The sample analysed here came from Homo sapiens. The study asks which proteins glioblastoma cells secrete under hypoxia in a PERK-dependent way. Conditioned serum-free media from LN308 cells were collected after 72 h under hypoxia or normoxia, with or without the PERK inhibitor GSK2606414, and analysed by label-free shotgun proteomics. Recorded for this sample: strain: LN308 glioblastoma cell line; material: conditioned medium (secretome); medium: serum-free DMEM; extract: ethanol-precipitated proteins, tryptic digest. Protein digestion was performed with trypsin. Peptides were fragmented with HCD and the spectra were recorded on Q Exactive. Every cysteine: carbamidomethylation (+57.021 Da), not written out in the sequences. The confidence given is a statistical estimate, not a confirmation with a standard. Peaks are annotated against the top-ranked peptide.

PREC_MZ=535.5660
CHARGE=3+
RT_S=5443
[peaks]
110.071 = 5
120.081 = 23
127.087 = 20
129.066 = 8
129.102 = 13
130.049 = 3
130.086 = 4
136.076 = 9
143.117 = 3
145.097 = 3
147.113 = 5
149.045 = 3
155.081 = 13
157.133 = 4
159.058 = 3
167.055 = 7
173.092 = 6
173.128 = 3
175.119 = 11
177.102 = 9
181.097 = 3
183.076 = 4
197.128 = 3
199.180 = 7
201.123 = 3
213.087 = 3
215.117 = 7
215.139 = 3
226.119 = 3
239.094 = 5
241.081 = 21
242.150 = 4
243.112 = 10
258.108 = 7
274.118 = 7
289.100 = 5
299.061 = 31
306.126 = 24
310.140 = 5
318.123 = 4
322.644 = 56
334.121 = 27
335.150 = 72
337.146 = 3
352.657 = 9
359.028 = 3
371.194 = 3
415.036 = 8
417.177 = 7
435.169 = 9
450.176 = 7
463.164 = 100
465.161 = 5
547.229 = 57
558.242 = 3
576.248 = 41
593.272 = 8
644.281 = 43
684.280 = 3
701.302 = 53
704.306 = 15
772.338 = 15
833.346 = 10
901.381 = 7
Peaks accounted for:
120.081 → immonium F
127.087 → internal GP-CO
129.066 → internal AG
155.081 → internal GP
159.058 → a1
175.119 → y1
213.087 → internal PD
226.119 → internal AGP
242.150 → internal LQ
258.108 → internal QE
274.118 → y4 2+
306.126 → a2
310.140 → internal PPD
318.123 → y2-NH3
322.644 → y5 2+
334.121 → b2
335.150 → y2
371.194 → internal ELQ
435.169 → a3
450.176 → y3
463.164 → b3
547.229 → y4
558.242 → b4-H2O
576.248 → b4
644.281 → y5
684.280 → y6-NH3
701.302 → y6
704.306 → b5
772.338 → y7
833.346 → b6
901.381 → y8
Candidate: [Delta:H(2)C(2)]-CFELQEAGPPDCR - fairly high
PTMs: an acetaldehyde adduct on the N-terminus
Calculated monoisotopic mass: 1603.6759 Da
Share of listed intensity explained: 75%
Cleavages seen: 11 of 12
Species: Homo sapiens